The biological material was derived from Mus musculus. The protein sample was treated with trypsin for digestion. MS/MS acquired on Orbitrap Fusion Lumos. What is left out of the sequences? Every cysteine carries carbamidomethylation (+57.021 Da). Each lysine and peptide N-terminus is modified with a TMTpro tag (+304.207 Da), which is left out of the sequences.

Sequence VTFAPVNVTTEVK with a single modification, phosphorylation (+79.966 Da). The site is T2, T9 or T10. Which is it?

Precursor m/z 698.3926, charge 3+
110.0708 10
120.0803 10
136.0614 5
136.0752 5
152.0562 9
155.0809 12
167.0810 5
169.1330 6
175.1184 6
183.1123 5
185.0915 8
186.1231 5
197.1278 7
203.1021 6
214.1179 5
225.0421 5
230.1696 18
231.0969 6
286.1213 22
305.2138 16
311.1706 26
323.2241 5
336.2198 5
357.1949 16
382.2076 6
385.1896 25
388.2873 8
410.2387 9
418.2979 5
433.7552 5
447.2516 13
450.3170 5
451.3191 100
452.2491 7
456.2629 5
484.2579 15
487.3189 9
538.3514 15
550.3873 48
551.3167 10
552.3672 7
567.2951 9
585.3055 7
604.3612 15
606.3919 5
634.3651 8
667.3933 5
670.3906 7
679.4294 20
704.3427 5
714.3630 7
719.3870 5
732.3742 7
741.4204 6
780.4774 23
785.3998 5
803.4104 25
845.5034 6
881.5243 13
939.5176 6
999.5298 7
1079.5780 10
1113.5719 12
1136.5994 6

A fit to b4 at 803.4104, y5 at 881.5243 and b7 at 1113.5719 is obtained with T2 and not with T9. Take y4 at 780.4774, b4 at 803.4104 and y5 at 881.5243: this evidence fits T2 and not T10. site: T2 | peptide: VT(+79.97)FAPVNVTTEVK.

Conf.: 99%
Labelled peaks: y1 451.3191, y2 550.3873, internal PVN 311.1706, b4 803.4104, y4 780.4774, y3 679.4294, tag ion 305.2138, y5 881.5243, b7 1113.5719, immonium F 120.0803, internal PVNV 410.2387, b2-H3PO4 487.3189, b2-H2O 567.2951, internal TT-H2O 185.0915, internal PV 197.1278, b2 585.3055, b6 999.5298, b3 732.3742, b3-H2O 714.3630, internal TE 231.0969, internal PV-CO 169.1330, internal TT 203.1021, internal APVN 382.2076, internal VN 214.1179, b4-H2O 785.3998, internal VN-CO 186.1231